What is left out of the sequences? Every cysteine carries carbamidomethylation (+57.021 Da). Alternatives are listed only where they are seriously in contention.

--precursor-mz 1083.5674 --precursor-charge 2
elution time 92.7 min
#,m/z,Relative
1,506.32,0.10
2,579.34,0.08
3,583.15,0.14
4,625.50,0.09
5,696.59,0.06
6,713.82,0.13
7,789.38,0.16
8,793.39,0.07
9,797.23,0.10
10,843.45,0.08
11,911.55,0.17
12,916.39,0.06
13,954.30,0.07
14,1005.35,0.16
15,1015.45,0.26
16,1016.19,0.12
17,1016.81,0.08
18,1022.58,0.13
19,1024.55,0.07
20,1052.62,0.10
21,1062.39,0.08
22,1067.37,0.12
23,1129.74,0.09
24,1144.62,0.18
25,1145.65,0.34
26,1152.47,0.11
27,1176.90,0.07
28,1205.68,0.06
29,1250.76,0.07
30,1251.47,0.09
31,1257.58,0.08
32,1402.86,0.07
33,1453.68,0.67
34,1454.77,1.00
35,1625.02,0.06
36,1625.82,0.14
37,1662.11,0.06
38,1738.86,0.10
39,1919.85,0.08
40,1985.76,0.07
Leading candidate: EGNVLISGGADHTVRVWDLK
Confidence: 60%
Assigned peaks: 1453.68: y(13), 1251.47: b(13), 1250.76: y(10)-H2O

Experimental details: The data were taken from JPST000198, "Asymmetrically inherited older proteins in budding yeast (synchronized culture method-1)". Material from Saccharomyces cerevisiae was analysed. Sample conditions: material: daughter cells; treatment: alpha-factor synchronization; time: one cell cycle after G1 release; fraction: fraction 2. Cleavage enzyme: trypsin. MS instrument: LTQ Orbitrap. MS2 resolution: low (0.5 m/z tolerance).